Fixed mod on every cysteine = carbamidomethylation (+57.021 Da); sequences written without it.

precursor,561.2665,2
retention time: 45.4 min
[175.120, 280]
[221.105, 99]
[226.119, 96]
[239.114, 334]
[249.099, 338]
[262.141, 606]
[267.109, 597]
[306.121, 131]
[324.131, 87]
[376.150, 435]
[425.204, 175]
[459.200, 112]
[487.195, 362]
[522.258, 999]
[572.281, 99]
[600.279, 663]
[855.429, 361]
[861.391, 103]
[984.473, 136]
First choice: HEGYLPYDK (prob. 99%)
Molecular formula: C52H72N12O16
Intensity explained: 90%
Bond coverage: 7 of 8
Measured neutral mass: 1120.518 Da
Stretches of unproven order: D8-K9
Assigned peaks:
522.258  y4
600.279  b5
262.141  y2
267.109  b2
376.150  int PYD
487.195  b4
855.429  y7
249.099  b2-18
239.114  a2
425.204  y3
984.473  y8
306.121  b3-18
459.200  a4
572.281  a5
324.131  b3

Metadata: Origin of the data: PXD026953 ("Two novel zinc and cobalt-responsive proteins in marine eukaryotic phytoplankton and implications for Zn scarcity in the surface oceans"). Log-phase biomass pooled from duplicate cultures; SDS/HEPES lysis, DTT/iodoacetamide, magnetic bead (SP3-like) cleanup, overnight trypsin digestion; reverse-phase LC-MS/MS on a Q Exactive, technical triplicate injections, spectral counting. Conditions of this sample: organism: Thalassiosira pseudonana; strain: CCMP1335; material: whole cells; treatment: cobalt added (no zinc); time: log phase; medium: EDTA-buffered trace metal seawater medium. The protease used was trypsin. Note that the instrument was Q Exactive.